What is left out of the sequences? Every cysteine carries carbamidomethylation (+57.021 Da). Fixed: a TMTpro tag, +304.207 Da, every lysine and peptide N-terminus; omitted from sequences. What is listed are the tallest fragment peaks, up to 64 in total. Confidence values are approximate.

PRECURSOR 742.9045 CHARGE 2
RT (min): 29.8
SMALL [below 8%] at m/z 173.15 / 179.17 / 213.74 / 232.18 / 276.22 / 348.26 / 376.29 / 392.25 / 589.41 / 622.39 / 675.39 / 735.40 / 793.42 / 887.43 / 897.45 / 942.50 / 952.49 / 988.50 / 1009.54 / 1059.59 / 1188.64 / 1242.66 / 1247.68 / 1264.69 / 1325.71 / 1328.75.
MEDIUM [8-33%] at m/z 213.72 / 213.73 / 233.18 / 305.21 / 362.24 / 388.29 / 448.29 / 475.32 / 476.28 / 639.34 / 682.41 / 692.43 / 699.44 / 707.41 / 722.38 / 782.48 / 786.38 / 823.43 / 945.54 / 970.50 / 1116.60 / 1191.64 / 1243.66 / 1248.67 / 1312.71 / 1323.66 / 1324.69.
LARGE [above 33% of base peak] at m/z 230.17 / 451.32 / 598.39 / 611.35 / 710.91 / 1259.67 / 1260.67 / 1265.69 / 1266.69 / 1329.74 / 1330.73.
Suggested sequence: GNYM[Oxidation]TFK
Certainty: near certain
Competing matches: -
Molecular formula: C55[13C]14H107N11[15N]4O18S | Mass error: -3.1 ppm | Explained intensity: 42% | Backbone bonds with an ion: 6 of 6 | Source protein: ATP-binding cassette sub-family F member 1 (ABCF1, Q8NE71) | Protein's organism: Homo sapiens
What each peak is: 305.21 = intact tag, 362.24 = b1, 448.29 = a2, 451.32 = y1, 476.28 = b2, 598.39 = y2, 611.35 = a3, 639.34 = b3, 682.41 = y3-NH3, 699.44 = y3, 710.91 = p-CH4SO++, 722.38 = b4-CH4SO, 782.48 = y4-CH4SO, 786.38 = b4, 823.43 = b5-CH4SO, 887.43 = b5, 945.54 = y5-CH4SO, 970.50 = b6-CH4SO, 1009.54 = y5, 1059.59 = y6-CH4SO

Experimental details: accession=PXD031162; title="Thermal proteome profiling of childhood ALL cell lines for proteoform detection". Organism(s): Homo sapiens. Sample details: material: cells; health: childhood B cell precursor acute lymphoblastic leukemia; extract: soluble protein after heat treatment; fraction: 56. enzyme=trypsin. Fragmentation by HCD; spectra measured on Q Exactive HF.